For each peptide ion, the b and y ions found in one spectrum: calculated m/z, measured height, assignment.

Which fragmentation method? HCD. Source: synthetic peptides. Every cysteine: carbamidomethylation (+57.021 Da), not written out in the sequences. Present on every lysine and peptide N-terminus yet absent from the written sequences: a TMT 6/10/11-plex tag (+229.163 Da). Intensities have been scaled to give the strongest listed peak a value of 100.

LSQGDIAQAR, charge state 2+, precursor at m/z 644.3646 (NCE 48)
-----
    (175.12,52%) (y1)
    (246.16,10%) (y2)
    (343.25,27%) (b1)
    (374.21,6%) (y3)
    (430.29,17%) (b2)
    (445.25,12%) (y4)
    (473.24,3%) (y9(2+))
    (558.34,60%) (b3)
    (615.37,8%) (b4)
    (673.36,3%) (y6)
    (730.38,100%) (y7)
    (843.48,12%) (b6)
    (858.44,2%) (y8)
    (914.51,5%) (b7)
    (945.47,9%) (y9)
-----

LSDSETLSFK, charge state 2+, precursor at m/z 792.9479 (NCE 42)
-----
    (343.25,59%) (b1)
    (376.28,78%) (y1)
    (430.29,22%) (b2)
    (523.34,41%) (y2)
    (545.31,100%) (b3)
    (610.38,52%) (y3)
    (632.35,18%) (b4)
    (723.46,15%) (y4)
    (761.39,38%) (b5)
    (824.51,15%) (y5)
    (862.44,34%) (b6)
    (953.55,3%) (y6)
    (975.52,15%) (b7)
    (1040.58,14%) (y7)
    (1062.55,11%) (b8)
    (1155.61,3%) (y8)
    (1209.62,1%) (b9)
    (1242.64,6%) (y9)
-----

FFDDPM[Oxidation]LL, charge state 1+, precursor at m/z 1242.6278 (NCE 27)
-----
    (377.24,4%) (b1)
    (489.27,3%) (y4)
    (524.31,5%) (b2)
    (639.33,24%) (b3)
    (754.36,100%) (b4)
    (851.41,2%) (b5)
    (998.45,3%) (b6)
    (1111.53,6%) (b7)
-----

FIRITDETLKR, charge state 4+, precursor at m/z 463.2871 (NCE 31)
-----
    (175.12,37%) (y1)
    (266.69,2%) (y2(2+))
    (323.23,2%) (y3(2+))
    (323.72,26%) (b3(2+))
    (364.55,1%) (y7(3+))
    (373.76,57%) (y4(2+))
    (377.24,12%) (b1)
    (380.26,1%) (b4(2+))
    (402.24,1%) (y8(3+))
    (430.78,3%) (b5(2+))
    (438.28,100%) (y5(2+))
    (454.28,2%) (y9(3+))
    (488.29,95%) (b6(2+))
    (490.32,11%) (b2)
    (491.97,3%) (y10(3+))
    (495.79,22%) (y6(2+))
    (546.32,34%) (y7(2+))
    (552.82,30%) (b7(2+))
    (559.34,45%) (b10(3+))
    (602.86,21%) (y8(2+))
    (603.34,23%) (b8(2+))
    (659.88,1%) (b9(2+))
-----

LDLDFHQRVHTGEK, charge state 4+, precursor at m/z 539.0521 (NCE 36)
-----
    (281.67,1%) (y3(2+))
    (332.20,3%) (y4(2+))
    (343.25,6%) (b1)
    (376.28,24%) (y1)
    (400.73,3%) (y5(2+))
    (418.90,3%) (b8(3+))
    (440.92,19%) (y9(3+))
    (451.92,1%) (b9(3+))
    (458.28,31%) (b2)
    (485.76,4%) (b6(2+))
    (489.94,25%) (y10(3+))
    (497.61,6%) (b10(3+))
    (505.32,15%) (y2)
    (528.31,11%) (y7(2+))
    (531.29,2%) (b11(3+))
    (549.79,2%) (b7(2+))
    (550.30,3%) (b12(3+))
    (562.34,42%) (y3)
    (565.98,4%) (y12(3+))
    (571.37,9%) (b3)
    (592.34,44%) (y8(2+))
    (604.32,1%) (y13(3+))
    (627.84,14%) (b8(2+))
    (660.87,23%) (y9(2+))
    (663.39,29%) (y4)
    (677.38,8%) (b9(2+))
    (686.39,100%) (b4)
    (734.40,6%) (y10(2+))
    (745.91,10%) (b10(2+))
    (791.92,4%) (y11(2+))
    (800.45,3%) (y5)
    (833.46,19%) (b5)
    (889.46,1%) (b13(2+))
    (899.51,2%) (y6)
    (905.97,2%) (y13(2+))
    (970.52,2%) (b6)
-----

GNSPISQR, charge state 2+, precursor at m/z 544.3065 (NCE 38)
-----
    (175.12,100%) (y1)
    (287.19,13%) (b1)
    (303.18,8%) (y2)
    (390.21,19%) (y3)
    (401.23,20%) (b2)
    (488.27,70%) (b3)
    (600.35,20%) (y5)
    (687.38,14%) (y6)
    (698.40,55%) (b5)
    (785.44,27%) (b6)
-----

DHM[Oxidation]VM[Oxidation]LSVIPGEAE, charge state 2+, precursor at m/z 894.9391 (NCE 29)
-----
    (148.06,2%) (y1)
    (219.10,3%) (y2)
    (345.20,2%) (b1)
    (405.16,2%) (y4)
    (482.26,2%) (b2)
    (502.21,100%) (y5)
    (538.26,17%) (b7(2+))
    (587.79,9%) (b8(2+))
    (615.30,9%) (y6)
    (629.29,3%) (b3)
    (644.34,6%) (b9(2+))
    (728.36,4%) (b4)
    (821.41,1%) (b13(2+))
    (875.40,3%) (b5)
    (988.48,3%) (b6)
    (1075.51,4%) (b7)
    (1174.58,12%) (b8)
    (1287.66,31%) (b9)
-----

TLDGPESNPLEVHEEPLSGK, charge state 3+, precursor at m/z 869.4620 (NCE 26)
-----
    (331.22,3%) (b1)
    (365.74,2%) (y5(2+))
    (376.28,3%) (y1)
    (433.30,10%) (y2)
    (444.30,4%) (b2)
    (520.33,10%) (y3)
    (559.33,40%) (b3)
    (563.31,46%) (y8(2+))
    (612.84,21%) (y9(2+))
    (616.35,4%) (b4)
    (633.41,4%) (y4)
    (677.36,6%) (y10(2+))
    (730.47,95%) (y5)
    (782.43,16%) (y12(2+))
    (809.92,36%) (b13(2+))
    (839.45,2%) (y13(2+))
    (842.45,8%) (b6)
    (859.51,39%) (y6)
    (874.44,55%) (b14(2+))
    (882.97,5%) (y14(2+))
    (929.48,5%) (b7)
    (938.96,100%) (b15(2+))
    (987.49,4%) (b16(2+))
    (988.55,34%) (y7)
    (996.02,2%) (y16(2+))
    (1024.53,33%) (y17(2+))
    (1043.52,31%) (b8)
    (1044.03,5%) (b17(2+))
    (1082.04,3%) (y18(2+))
    (1087.54,3%) (b18(2+))
    (1116.06,1%) (b19(2+))
    (1125.61,26%) (y8)
    (1224.68,8%) (y9)
    (1253.66,4%) (b10)
    (1353.72,4%) (y10)
    (1382.70,13%) (b11)
    (1481.77,16%) (b12)
-----

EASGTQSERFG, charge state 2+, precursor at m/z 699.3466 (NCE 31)
-----
    (223.11,17%) (y2)
    (359.21,53%) (b1)
    (362.17,18%) (y6(2+))
    (379.21,37%) (y3)
    (430.25,21%) (b2)
    (508.25,4%) (y4)
    (517.28,19%) (b3)
    (574.30,21%) (b4)
    (588.30,100%) (b9(2+))
    (661.83,26%) (b10(2+))
    (675.35,25%) (b5)
    (723.34,6%) (y6)
    (803.41,35%) (b6)
    (824.39,5%) (y7)
    (881.41,22%) (y8)
    (890.44,20%) (b7)
    (968.44,31%) (y9)
    (1019.48,47%) (b8)
    (1039.48,66%) (y10)
-----

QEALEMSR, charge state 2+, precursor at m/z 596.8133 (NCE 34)
-----
    (175.12,75%) (y1)
    (358.23,33%) (b1)
    (393.19,50%) (y3)
    (487.27,33%) (b2)
    (558.31,42%) (b3)
    (635.32,8%) (y5)
    (671.39,42%) (b4)
    (706.36,33%) (y6)
    (800.44,100%) (b5)
    (835.40,33%) (y7)
    (931.48,33%) (b6)
    (1018.51,25%) (b7)
-----

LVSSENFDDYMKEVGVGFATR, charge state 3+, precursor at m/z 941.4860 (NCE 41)
-----
    (175.12,46%) (y1)
    (276.17,6%) (y2)
    (343.25,100%) (b1)
    (347.20,6%) (y3)
    (442.32,44%) (b2)
    (494.27,4%) (y4)
    (529.35,24%) (b3)
    (551.29,16%) (y5)
    (616.39,13%) (b4)
    (646.88,4%) (y10(2+))
    (650.36,7%) (y6)
    (707.38,26%) (y7)
    (712.40,5%) (y11(2+))
    (745.43,20%) (b5)
    (793.93,26%) (y12(2+))
    (806.45,27%) (y8)
    (851.45,14%) (y13(2+))
    (859.47,19%) (b6)
    (944.48,5%) (b12(2+))
    (1006.54,5%) (b7)
    (1009.00,7%) (b13(2+))
    (1121.57,9%) (b8)
    (1136.58,4%) (b16(2+))
    (1236.59,19%) (b9)
    (1240.60,3%) (y20(2+))
    (1292.75,5%) (y10)
    (1399.66,3%) (b10)
    (1586.86,5%) (y12)
-----